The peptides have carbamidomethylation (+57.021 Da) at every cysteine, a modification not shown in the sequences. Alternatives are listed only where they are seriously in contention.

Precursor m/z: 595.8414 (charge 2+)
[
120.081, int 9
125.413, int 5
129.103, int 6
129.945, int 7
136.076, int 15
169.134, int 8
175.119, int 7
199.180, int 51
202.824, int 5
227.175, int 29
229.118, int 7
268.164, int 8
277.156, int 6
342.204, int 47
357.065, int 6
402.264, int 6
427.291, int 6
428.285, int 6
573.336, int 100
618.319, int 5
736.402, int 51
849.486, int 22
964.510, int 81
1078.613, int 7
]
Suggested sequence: LLDLYPTSLR
ID confidence: high, 99%
Runners-up: none found
Calculated monoisotopic mass: 1189.6707 Da
Matched intensity: 83%
Bonds covered: 5 of 9
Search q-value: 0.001
Taxon: Aspergillus oryzae
Annotation: imm(Y) at 136.076 | y1 at 175.119 | a2 at 199.180 | b2 at 227.175 | internal LD at 229.118 | internal LY at 277.156 | b3 at 342.204 | y5 at 573.336 | y6 at 736.402 | y7 at 849.486 | y8 at 964.510

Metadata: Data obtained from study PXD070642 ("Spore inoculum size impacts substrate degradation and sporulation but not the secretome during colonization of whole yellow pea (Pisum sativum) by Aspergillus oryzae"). Organisms in this study: Lathyrus oleraceus and Aspergillus oryzae RIB40. The digest was prepared with trypsin. Data acquired on Orbitrap Exploris 480.